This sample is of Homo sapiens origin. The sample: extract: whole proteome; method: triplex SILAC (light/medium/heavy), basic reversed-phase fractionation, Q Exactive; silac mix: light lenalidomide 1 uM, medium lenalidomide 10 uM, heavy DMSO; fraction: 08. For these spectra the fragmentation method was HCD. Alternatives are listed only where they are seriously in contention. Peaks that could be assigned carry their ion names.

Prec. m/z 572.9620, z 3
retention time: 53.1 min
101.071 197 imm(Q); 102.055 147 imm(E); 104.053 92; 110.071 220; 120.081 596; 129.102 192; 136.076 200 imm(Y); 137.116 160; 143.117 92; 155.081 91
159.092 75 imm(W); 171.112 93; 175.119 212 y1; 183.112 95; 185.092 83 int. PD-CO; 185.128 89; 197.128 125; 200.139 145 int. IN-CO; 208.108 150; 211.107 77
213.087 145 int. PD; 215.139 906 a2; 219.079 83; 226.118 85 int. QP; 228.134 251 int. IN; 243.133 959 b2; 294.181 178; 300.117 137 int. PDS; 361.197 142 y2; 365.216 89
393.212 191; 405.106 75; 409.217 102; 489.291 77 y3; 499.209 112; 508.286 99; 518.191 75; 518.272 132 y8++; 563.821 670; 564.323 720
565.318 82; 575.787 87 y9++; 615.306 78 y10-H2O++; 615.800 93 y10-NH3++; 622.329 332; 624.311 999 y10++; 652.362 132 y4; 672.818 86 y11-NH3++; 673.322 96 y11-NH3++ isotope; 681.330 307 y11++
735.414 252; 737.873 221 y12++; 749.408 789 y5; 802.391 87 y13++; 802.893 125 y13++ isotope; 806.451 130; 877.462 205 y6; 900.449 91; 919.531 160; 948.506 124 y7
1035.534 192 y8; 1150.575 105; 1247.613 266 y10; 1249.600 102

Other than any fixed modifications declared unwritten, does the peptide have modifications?
Negative.

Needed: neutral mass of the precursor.
Subtract 1.00728 from the m/z and multiply the result by 3: 1715.864 Da.

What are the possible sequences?
IEINPDSAQPYKWR
Estimated confidence: secure, 99%